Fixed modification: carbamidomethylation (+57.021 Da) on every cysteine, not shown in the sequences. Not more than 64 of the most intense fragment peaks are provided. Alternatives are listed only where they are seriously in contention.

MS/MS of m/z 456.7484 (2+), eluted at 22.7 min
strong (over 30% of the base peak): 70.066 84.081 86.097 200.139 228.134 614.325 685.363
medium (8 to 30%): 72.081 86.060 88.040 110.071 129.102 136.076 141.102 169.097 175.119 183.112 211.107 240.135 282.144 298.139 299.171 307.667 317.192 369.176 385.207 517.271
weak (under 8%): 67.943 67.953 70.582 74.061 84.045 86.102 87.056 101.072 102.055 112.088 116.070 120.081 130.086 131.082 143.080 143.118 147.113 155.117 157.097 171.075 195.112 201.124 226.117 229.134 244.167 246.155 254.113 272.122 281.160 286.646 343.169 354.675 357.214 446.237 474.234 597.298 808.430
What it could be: no confident match

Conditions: Digestion was done with trypsin. Measured on Q Exactive (HCD).